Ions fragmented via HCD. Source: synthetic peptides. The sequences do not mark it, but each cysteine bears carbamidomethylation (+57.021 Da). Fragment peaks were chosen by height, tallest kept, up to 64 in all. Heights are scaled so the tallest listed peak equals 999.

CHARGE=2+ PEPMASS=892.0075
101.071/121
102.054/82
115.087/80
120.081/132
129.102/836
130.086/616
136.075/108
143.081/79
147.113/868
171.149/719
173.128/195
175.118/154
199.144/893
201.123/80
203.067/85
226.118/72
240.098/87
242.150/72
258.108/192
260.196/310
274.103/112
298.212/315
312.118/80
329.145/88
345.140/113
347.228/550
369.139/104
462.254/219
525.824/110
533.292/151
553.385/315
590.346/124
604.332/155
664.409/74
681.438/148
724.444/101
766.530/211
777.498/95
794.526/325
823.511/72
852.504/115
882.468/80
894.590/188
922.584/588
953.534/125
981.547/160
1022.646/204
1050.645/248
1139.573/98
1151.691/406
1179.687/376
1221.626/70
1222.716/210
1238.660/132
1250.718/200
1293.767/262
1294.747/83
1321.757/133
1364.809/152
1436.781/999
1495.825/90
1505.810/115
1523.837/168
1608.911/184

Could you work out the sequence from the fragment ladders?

The neutral mass of the precursor (m/z 892.0075, 2+) is 1782.000 Da.

The y ladder begins at 19.018 (water plus a proton) and is read from the C-terminus:
y1 147.113: +128.095 = K
y2 260.196: +113.083 = L/I
y3 347.228: +87.032 = S
y4 462.254: +115.026 = D
y5 533.292: +71.038 = A
y6 604.332: +71.040 = A
Interval from the last y ion to the full peptide (MH+): 1178.68 = a gap (residues unknown)

Series: b; read from: N-terminus; start: a proton (1.007):
b2 199.144: +198.137 = a mass that would fit V + V
b3 298.212: +99.068 = V
b5 553.385: +255.173 = a gap (could be R + V, in either order)
b6 681.438: +128.053 = Q
b7 794.526: +113.088 = L/I
b8 922.584: +128.058 = Q
b9 1050.645: +128.061 = Q
b10 1179.687: +129.042 = E
b11 1250.718: +71.031 = A
b12 1321.757: +71.039 = A
b13 1436.781: +115.024 = D
Between the last b ion and the whole peptide (MH+ - H2O): 328.22 = a gap (residues unknown)

Together the steps give [198.137]V[255.173]QLQQEAADSLK, with each open stretch written as its mass. L is written for L/I.

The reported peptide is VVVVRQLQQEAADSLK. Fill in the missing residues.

VV accounts for the 198.137 gap (calc. 198.137).
VR accounts for the 255.173 gap (calc. 255.170).
Its calculated mass is 1782.000 Da, and the precursor gives 1782.000.

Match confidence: confident, 99%
Fragment matches: 147.113 (y1+), 260.196 (y2+), 347.228 (y3+), 462.254 (y4+), 533.292 (y5+), 604.332 (y6+), 199.144 (b2+), 298.212 (b3+), 553.385 (b5+), 681.438 (b6+), 794.526 (b7+), 922.584 (b8+), 1050.645 (b9+), 525.824 (b9++), 1179.687 (b10+), 590.346 (b10++), 1250.718 (b11+), 1321.757 (b12+), 1436.781 (b13+), 129.102 (y1-H2O+), 130.086 (y1-NH3+), 664.409 (b6-NH3+), 777.498 (b7-NH3+), 1505.810 (b14-H2O+), 171.149 (a2+), 766.530 (a7+), 894.590 (a8+), 1022.646 (a9+), 1151.691 (a10+), 1293.767 (a12+), 115.087 (int. AA-CO), 143.081 (int. AA), 173.128 (int. SL-CO), 201.123 (int. SL), 203.067 (int. DS), 240.098 (int. QE-H2O), 242.150 (int. QL), 258.108 (int. QE), 274.103 (int. ADS), 329.145 (int. QEA), 345.140 (int. AADS), 101.071 (Q immonium), 102.054 (E immonium)